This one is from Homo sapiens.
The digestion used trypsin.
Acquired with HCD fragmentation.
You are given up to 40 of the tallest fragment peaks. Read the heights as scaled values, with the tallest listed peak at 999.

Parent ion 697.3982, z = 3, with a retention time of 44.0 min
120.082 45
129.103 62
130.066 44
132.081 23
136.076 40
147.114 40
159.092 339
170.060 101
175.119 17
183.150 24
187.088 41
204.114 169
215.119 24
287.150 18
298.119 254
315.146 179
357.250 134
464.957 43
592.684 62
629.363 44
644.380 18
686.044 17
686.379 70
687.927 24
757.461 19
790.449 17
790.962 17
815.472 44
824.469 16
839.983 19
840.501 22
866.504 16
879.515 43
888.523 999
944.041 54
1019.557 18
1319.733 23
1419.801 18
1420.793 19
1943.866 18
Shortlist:
  WQPVWRPAPSKLWTPIK 0.90
Modified residues: none
Precursor mass error: +4.9 ppm
Cleavages seen: 7 of 16
Protein: Protein FAM53C (FAM53C, Q9NYF3)
Measured neutral mass: 2089.173 Da
Residues the ladder does not order: W1-Q2, W5-K11, W13-T14, P15-I16
Fragment ions: 147.114 = y1, 357.250 = y3, 644.380 = y5, 757.461 = y6, 790.449 = y13²⁺, 839.983 = y14²⁺, 888.523 = y15²⁺, 592.684 = y15³⁺, 315.146 = b2, 129.103 = y1-H2O, 879.515 = y15-H2O²⁺, 944.041 = y16-NH3²⁺, 298.119 = b2-NH3, 287.150 = a2, 159.092 = imm. W